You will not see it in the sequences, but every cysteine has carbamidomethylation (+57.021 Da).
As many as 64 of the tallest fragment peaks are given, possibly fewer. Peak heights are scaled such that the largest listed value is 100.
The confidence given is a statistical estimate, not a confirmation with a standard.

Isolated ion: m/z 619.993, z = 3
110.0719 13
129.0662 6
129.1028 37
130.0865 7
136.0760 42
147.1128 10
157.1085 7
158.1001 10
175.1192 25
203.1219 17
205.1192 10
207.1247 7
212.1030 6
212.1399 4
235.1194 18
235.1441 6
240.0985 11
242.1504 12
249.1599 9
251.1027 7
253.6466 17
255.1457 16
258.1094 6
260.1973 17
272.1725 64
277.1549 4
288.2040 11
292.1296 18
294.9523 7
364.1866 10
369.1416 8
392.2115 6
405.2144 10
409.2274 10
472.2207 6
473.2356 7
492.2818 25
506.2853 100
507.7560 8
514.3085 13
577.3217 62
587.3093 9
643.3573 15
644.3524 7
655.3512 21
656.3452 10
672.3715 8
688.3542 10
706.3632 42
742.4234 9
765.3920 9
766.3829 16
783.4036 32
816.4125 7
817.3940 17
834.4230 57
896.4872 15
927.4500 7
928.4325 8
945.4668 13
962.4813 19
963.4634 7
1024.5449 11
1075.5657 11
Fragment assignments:
- 175.1192: y1 +R
- 272.1725: y2 +P
- 409.2274: y3 +H
- 205.1192: y3++
- 506.2853: y4 +P
- 253.6466: y4++
- 577.3217: y5 +A
- 706.3632: y6 +E
- 834.4230: y7 +Q
- 962.4813: y8 +Q
- 1075.5657: y9 +L
- 492.2818: b4
- 655.3512: b5 +Y
- 783.4036: b6 +Q
- 896.4872: b7 +L
- 1024.5449: b8 +Q
- 157.1085: y1-H2O
- 255.1457: y2-NH3
- 688.3542: y6-H2O
- 816.4125: y7-H2O
- 817.3940: y7-NH3
- 473.2356: y8-NH3++
- 765.3920: b6-H2O
- 766.3829: b6-NH3
- 207.1247: int PH-CO
- 235.1194: int PH
- 240.0985: int QE-H2O
- 242.1504: int QL
- 249.1599: int YL-CO
- 251.1027: int SY
- 258.1094: int QE
- 277.1549: int YL
- 292.1296: int YQ
- 364.1866: int SYL
- 405.2144: int LYQ
- 110.0719: immonium H
- 136.0760: immonium Y
Assignment: KSYLYQLQQEAPHPR
P(correct): 99%
Not ruled out: -
Modified residues: none
Chemical formula: C84H128N24O24
Intensity explained: 74%
Organism: Homo sapiens
Observed mass: 1856.957 Da
Order not fixed by the main ion series: K1-L4

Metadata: The sample comes from Homo sapiens. Fragmentation used: HCD.